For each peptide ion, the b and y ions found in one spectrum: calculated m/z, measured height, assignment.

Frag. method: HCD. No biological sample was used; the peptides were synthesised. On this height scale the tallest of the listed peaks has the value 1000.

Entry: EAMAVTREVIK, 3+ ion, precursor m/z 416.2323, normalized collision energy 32
147.11 671 <y1>
201.09 65 <b2>
260.20 169 <y2>
322.71 21 <y5(2+)>
359.27 35 <y3>
373.23 272 <y6(2+)>
422.77 499 <y7(2+)>
458.28 1000 <y8(2+)>
488.31 23 <y4>
523.80 269 <y9(2+)>
559.32 66 <y10(2+)>
644.41 27 <y5>
745.46 199 <y6>
844.53 105 <y7>
915.56 100 <y8>

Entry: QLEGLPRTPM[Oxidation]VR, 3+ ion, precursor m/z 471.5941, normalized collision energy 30
175.12 263 <y1>
242.15 94 <b2>
436.74 986 <y7(2+)>
493.28 51 <y8(2+)>
518.28 36 <y4>
521.79 930 <y9(2+)>
586.32 1000 <y10(2+)>
642.86 145 <y11(2+)>

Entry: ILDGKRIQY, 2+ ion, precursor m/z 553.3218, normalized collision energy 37
182.08 584 <y1>
227.18 85 <b2>
382.72 98 <y6(2+)>
440.24 180 <y7(2+)>
496.78 156 <y8(2+)>
579.32 99 <y4>
683.42 39 <b6>
707.42 78 <y5>
764.44 733 <y6>
879.47 1000 <y7>
992.55 432 <y8>

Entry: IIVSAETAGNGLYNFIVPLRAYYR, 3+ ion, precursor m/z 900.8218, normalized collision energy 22
227.18 649 <b2>
326.24 269 <b3>
413.28 106 <b4>
469.76 160 <y7(2+)>
484.31 92 <b5>
519.30 86 <y8(2+)>
613.36 136 <b6>
706.40 55 <y11(2+)>
714.40 117 <b7>
787.93 97 <y12(2+)>
842.46 68 <b9>
844.47 88 <y13(2+)>
872.98 241 <y14(2+)>
930.00 180 <y15(2+)>
958.51 1000 <y16(2+)>
994.03 516 <y17(2+)>
1044.55 536 <y18(2+)>
1109.08 498 <y19(2+)>
1144.59 293 <y20(2+)>
1188.11 670 <y21(2+)>
1237.65 496 <y22(2+)>

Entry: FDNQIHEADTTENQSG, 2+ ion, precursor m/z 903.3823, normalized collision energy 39
163.07 237 <y2>
263.10 696 <b2>
291.13 188 <y3>
377.15 719 <b3>
505.20 1000 <b4>
618.29 421 <b5>
755.35 842 <b6>
884.39 687 <b7>
955.43 366 <b8>
1070.45 475 <b9>
1171.50 146 <b10>

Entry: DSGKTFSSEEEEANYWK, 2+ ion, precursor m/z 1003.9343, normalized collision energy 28
147.11 267 <y1>
333.19 969 <y2>
388.18 534 <b4>
489.23 732 <b5>
496.26 362 <y3>
610.30 364 <y4>
636.30 669 <b6>
681.34 435 <y5>
699.29 104 <b13(2+)>
723.33 347 <b7>
756.31 94 <b14(2+)>
810.36 424 <b8>
810.38 424 <y6>
837.84 302 <b15(2+)>
874.39 431 <y14(2+)>
902.90 650 <y15(2+)>
930.88 128 <b16(2+)>
939.41 449 <b9>
939.42 449 <y7>
946.42 1000 <y16(2+)>
1068.45 503 <b10>
1068.46 503 <y8>
1197.49 338 <b11>
1197.51 338 <y9>
1284.54 481 <y10>
1326.53 92 <b12>
1371.57 527 <y11>
1397.57 68 <b13>
1518.64 234 <y12>

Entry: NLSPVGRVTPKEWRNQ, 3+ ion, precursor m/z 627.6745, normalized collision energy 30
147.08 46 <y1>
228.13 366 <b2>
315.17 96 <b3>
417.22 9 <y3>
479.25 53 <y7(2+)>
579.31 9 <y9(2+)>
603.30 74 <y4>
685.87 33 <y11(2+)>
732.34 43 <y5>
735.40 34 <y12(2+)>
783.93 857 <y13(2+)>
827.44 1000 <y14(2+)>
860.44 14 <y6>
883.99 32 <y15(2+)>
924.53 22 <b9>
957.49 39 <y7>

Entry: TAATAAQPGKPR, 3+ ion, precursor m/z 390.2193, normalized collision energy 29
173.09 529 <b2>
175.12 64 <y1>
244.13 153 <b3>
272.17 62 <y2>
277.67 163 <y5(2+)>
377.22 88 <y7(2+)>
412.74 109 <y8(2+)>
457.29 57 <y4>
463.26 232 <y9(2+)>
498.78 321 <y10(2+)>
554.34 1000 <y5>
682.40 133 <y6>
753.44 121 <y7>
824.47 74 <y8>

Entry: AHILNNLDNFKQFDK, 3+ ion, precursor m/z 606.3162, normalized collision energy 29
147.11 882 <y1>
209.10 1000 <b2>
262.14 103 <y2>
322.19 421 <b3>
409.21 98 <y3>
463.74 142 <y7(2+)>
537.27 124 <y4>
549.31 298 <b5>
663.36 309 <b6>
665.36 246 <y5>
691.84 238 <y11(2+)>
748.38 516 <y12(2+)>
804.92 604 <y13(2+)>
812.43 121 <y6>
835.92 84 <b14(2+)>
891.47 90 <b8>
926.47 178 <y7>
1041.50 286 <y8>

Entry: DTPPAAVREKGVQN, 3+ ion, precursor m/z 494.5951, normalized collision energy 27
133.06 60 <y1>
217.08 145 <b2>
261.12 20 <y2>
500.78 10 <y9(2+)>
536.30 39 <y10(2+)>
584.83 478 <y11(2+)>
633.35 1000 <y12(2+)>
1168.64 7 <y11>